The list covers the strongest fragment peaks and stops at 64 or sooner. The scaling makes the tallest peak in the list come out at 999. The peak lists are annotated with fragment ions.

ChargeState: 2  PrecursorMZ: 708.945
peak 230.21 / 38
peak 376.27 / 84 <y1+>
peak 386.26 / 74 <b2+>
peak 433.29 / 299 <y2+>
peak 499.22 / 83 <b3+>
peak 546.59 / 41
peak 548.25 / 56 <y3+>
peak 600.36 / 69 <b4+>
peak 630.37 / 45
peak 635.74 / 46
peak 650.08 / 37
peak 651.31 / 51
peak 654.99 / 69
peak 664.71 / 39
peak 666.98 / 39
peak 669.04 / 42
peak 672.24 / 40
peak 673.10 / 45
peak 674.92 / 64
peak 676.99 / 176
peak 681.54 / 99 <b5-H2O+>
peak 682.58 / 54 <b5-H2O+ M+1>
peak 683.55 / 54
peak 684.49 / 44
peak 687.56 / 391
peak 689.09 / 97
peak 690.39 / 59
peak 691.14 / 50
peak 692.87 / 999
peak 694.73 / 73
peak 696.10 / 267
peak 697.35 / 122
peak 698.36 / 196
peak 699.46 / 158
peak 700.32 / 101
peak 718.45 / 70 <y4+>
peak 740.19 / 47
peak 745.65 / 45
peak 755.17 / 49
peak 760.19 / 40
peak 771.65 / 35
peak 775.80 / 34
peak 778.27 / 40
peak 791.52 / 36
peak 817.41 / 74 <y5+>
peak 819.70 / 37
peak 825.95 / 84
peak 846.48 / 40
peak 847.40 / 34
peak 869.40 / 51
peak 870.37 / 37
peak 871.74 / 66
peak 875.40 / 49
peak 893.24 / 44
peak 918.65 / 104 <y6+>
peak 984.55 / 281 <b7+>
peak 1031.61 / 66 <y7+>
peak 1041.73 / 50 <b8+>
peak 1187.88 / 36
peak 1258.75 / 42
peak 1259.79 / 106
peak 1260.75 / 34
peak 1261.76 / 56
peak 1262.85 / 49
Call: [TMT6plex]-GVITVK[Acetyl]DGK[TMT6plex], probability 99%
Mods: a TMT 6/10/11-plex tag on the N-terminus, acetylation on K6 and a TMT 6/10/11-plex tag on K9; Formula: C58[13C]8H115N13[15N]2O18; Monoisotopic mass: 1415.8754 Da; Share of listed intensity explained: 25%; Organism: Homo sapiens; Neutral mass: 1415.875 Da

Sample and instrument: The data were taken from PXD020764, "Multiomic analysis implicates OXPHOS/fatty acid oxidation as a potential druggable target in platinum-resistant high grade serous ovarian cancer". Sample: Homo sapiens. Experimental condition: material: cells; health: high grade serous ovarian cancer; extract: acetyl-lysine peptide enrichment (acetylome); multiplexed conditions: cell line pairs (platinum-sensitive and resistant), carboplatin 8 h, 24 h or vehicle, plus bridge channel. The sample was digested using trypsin. Acquisition: CID on Orbitrap Fusion. Fragment m/z values are accurate only to about 0.5.